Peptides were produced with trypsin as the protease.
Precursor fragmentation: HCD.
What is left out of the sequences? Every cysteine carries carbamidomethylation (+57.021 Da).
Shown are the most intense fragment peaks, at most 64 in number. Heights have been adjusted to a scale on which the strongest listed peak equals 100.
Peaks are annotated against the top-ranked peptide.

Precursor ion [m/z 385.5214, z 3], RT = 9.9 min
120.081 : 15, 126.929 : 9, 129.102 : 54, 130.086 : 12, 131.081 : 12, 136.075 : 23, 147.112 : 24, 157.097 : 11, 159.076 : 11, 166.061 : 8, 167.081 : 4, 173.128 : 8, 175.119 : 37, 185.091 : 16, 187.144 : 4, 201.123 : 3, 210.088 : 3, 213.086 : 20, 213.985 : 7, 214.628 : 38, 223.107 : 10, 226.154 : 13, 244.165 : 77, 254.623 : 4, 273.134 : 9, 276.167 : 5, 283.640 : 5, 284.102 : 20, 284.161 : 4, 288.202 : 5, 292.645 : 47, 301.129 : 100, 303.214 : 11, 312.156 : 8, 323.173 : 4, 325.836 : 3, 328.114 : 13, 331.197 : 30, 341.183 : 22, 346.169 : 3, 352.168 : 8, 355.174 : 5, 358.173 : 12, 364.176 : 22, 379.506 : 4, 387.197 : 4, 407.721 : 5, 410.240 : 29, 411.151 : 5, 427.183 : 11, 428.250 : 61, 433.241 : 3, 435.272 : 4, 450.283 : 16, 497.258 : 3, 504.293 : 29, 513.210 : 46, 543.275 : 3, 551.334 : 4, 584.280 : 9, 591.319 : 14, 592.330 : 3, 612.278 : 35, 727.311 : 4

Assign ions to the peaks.
147.112 (y1 +K), 244.165 (y2 +P), 331.197 (y3 +S), 428.250 (y4 +P), 214.628 (y4²⁺), 543.275 (y5 +D), 301.129 (b2 +YH), 513.210 (b4 +PD), 612.278 (b5 +V), 129.102 (y1-H2O), 130.086 (y1-NH3), 226.154 (y2-H2O), 157.097 (y3-H2O²⁺), 410.240 (y4-H2O), 273.134 (a2), 584.280 (a5), 167.081 (internal PS-H2O), 185.091 (internal PS), 213.086 (internal PD), 312.156 (internal PDV), 427.183 (internal PDVD), 136.075 (imm(Y))

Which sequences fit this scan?
* YHPDVDPSPK [0.99]

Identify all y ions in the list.
y1, y2, y3, y4 and y5.

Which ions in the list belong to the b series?
b2, b4 and b5.

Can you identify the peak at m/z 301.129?
Ion: b2. m/z: 301.129. Corresponds to the first 2 residues (YH), charge 1+.